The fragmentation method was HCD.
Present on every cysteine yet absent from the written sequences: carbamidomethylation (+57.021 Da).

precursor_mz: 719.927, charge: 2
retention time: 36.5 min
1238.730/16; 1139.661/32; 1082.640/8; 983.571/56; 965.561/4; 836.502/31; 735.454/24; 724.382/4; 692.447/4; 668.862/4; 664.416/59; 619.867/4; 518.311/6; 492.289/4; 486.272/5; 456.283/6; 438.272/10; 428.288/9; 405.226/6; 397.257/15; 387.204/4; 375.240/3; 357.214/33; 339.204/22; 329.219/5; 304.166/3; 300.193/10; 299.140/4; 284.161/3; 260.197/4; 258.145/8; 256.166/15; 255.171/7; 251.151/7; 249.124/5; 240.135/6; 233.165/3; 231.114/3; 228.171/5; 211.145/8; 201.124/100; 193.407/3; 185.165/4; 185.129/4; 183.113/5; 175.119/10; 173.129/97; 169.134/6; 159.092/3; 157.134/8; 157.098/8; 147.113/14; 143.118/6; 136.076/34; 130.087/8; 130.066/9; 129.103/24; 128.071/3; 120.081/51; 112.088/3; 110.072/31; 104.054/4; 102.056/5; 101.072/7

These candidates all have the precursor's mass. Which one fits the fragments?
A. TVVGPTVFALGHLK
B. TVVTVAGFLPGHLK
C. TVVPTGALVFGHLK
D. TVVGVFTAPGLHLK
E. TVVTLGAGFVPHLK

Candidate D: TVVGVFTAPGLHLK.

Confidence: firm
Interpreted peaks: imm H at 110.07 | imm F at 120.08 | y1-H2O at 129.10 | y1-NH3 at 130.09 | y1 at 147.11 | internal-VG at 157.10 | a2 at 173.13 | b2-H2O at 183.11 | b2 at 201.12 | internal-FT-H2O at 231.11 | internal-FT at 249.12 | internal-LH at 251.15 | internal-VVG at 256.17 | y2 at 260.20 | b3 at 300.19 | internal-GVF at 304.17 | a4 at 329.22 | b4-H2O at 339.20 | b4 at 357.21 | y3 at 397.26 | internal-PGLH at 405.23 | a5 at 428.29 | b5-H2O at 438.27 | b5 at 456.28 | y9^2+ at 492.29 | internal-PGLHL at 518.31 | y12^2+ at 619.87 | y6 at 664.42 | y7 at 735.45 | y8 at 836.50 | y9-H2O at 965.56 | y9 at 983.57 | y10 at 1082.64 | y11 at 1139.66 | y12 at 1238.73